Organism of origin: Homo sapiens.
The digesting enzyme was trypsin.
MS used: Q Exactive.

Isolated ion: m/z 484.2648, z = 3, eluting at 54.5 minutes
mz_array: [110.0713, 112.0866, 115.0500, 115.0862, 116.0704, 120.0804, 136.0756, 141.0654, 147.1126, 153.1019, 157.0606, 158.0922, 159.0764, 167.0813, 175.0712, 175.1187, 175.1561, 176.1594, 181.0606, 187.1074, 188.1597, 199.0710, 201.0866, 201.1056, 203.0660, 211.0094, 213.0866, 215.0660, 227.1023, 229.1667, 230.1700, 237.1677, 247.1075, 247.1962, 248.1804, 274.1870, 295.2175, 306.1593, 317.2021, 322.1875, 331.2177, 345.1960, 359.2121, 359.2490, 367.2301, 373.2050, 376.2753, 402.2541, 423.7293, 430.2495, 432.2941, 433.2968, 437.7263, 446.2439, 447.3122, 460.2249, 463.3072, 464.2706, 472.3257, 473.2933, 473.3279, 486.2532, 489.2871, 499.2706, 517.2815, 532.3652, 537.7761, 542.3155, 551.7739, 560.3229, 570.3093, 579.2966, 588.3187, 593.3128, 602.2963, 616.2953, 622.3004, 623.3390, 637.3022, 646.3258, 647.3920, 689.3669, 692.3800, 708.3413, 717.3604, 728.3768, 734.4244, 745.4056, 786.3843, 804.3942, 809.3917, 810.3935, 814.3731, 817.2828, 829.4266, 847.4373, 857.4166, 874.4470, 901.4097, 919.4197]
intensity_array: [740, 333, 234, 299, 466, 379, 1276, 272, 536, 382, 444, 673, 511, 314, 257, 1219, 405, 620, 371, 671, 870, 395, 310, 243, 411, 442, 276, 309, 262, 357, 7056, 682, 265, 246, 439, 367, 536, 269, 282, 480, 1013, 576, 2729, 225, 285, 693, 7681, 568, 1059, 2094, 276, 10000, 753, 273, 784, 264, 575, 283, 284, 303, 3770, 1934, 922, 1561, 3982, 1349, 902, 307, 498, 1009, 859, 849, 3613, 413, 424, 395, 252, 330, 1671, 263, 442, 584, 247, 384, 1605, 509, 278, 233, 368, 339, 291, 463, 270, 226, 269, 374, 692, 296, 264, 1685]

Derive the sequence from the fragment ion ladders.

The precursor at m/z 484.2648 with charge 3+ has a neutral mass of 1449.773 Da.

y ladder as read from the C-terminus, with water plus a proton (19.018) as the base:
y1 376.2753: +357.2575 = K(+229.16)
y2 433.2968: +57.0215 = G
y3 532.3652: +99.0684 = V
y4 647.3920: +115.0268 = D
y5 734.4244: +87.0324 = S
From the last y ion to the intact peptide (MH+): 716.36 = residues left unassigned

b series | from N-terminus | start H+ (1.007):
b1 359.2121: +358.2048 = E with the terminal +229.16
b2 430.2495: +71.0374 = A
b3 517.2815: +87.0320 = S
b4 588.3187: +71.0372 = A
b5 717.3604: +129.0417 = E
b6 804.3942: +87.0338 = S
b7 919.4197: +115.0255 = D
What is left from the last b ion to MH+ less water: 513.35 = tentatively K(+229.16) + R, order unknown

Assigned peptide [TMT6plex]-EASAESDVGK[TMT6plex], theoretical mass 1449.772 Da.

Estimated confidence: 0.99
Ions assigned: 141.0654 -> int(AS-18), 159.0764 -> int(AS), 175.0712 -> int(SD-28), 201.0866 -> int(AE), 203.0660 -> int(SD), 230.1700 -> cleaved tag, 331.2177 -> a1, 359.2121 -> b1, 359.2490 -> y1-17, 376.2753 -> y1, 402.2541 -> a2, 430.2495 -> b2, 433.2968 -> y2, 489.2871 -> a3, 499.2706 -> b3-18, 517.2815 -> b3, 532.3652 -> y3, 560.3229 -> a4, 570.3093 -> b4-18, 588.3187 -> b4, 647.3920 -> y4, 689.3669 -> a5, 717.3604 -> b5, 734.4244 -> y5, 786.3843 -> b6-18, 804.3942 -> b6, 901.4097 -> b7-18, 919.4197 -> b7